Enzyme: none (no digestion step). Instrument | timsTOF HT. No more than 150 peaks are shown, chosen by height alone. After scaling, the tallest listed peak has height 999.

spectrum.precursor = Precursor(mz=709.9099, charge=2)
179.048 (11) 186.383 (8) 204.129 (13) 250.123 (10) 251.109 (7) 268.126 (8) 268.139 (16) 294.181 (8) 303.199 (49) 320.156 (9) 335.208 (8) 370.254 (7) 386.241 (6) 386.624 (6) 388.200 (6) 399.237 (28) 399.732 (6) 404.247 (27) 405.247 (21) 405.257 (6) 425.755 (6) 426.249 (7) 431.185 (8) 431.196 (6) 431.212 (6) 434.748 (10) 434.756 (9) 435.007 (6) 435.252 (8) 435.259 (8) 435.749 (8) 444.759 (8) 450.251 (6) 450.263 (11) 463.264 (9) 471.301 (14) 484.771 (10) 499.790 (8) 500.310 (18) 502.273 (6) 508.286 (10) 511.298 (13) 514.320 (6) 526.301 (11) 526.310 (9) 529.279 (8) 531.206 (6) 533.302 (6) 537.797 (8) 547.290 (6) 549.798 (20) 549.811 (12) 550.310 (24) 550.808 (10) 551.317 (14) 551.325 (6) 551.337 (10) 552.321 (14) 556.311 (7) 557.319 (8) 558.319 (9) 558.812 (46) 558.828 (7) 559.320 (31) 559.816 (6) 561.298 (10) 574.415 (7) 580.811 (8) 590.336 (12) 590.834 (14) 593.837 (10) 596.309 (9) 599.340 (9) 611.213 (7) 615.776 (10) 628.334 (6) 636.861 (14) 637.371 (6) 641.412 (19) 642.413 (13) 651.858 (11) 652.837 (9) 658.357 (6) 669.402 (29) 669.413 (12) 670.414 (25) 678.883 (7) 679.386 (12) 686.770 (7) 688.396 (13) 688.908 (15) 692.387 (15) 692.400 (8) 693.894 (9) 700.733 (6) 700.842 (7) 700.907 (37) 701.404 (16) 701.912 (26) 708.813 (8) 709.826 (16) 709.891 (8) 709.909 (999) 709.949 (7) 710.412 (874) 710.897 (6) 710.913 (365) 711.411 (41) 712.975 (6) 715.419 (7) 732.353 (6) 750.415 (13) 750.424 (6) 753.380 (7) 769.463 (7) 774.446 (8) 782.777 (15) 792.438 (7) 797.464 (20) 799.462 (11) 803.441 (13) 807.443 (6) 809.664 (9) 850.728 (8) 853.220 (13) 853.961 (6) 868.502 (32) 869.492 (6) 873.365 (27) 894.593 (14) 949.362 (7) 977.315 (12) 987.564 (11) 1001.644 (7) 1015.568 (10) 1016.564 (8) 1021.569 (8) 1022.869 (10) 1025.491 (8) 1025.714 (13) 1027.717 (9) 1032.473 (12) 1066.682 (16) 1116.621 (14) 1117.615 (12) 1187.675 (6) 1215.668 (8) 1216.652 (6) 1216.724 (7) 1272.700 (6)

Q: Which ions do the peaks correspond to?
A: 709.909: prec++, 710.412: prec++ M+1, 710.913: prec++ M+2, 303.199: y3, 558.812: b11++, 711.411: prec++ M+3, 700.907: prec-H2O++, 868.502: b9, 559.320: y11-NH3++, 669.402: b7, 399.237: b8++, 404.247: y4, 797.464: b8, 641.412: a7, 268.139: b3-NH3, 701.404: prec-H2O++ M+1, 636.861: b13++, 1116.621: b11, 642.413: a7 M+1, 750.415: y7, 511.298: y10++, 549.811: b11-H2O++, 1117.615: b11 M+1, 1015.568: b10, 508.286: b10++, 599.340: b12-H2O++, 434.756: b9++, 1016.564: b10 M+1, 335.208: b7++, 1215.668: b12, 435.259: b9++ M+1, 1021.569: y10, 556.311: b6, 558.828: y11-H2O++, 769.463: a8, 426.249: b9-NH3++, 386.241: y4-H2O, 425.755: b9-H2O++, 1272.700: b13, 502.273: y10-H2O++, 1187.675: y12-H2O, 628.334: b13-NH3++, 551.325: y5, 533.302: y5-H2O

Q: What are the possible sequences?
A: GRAITGIQAFTVGK
Confidence: confident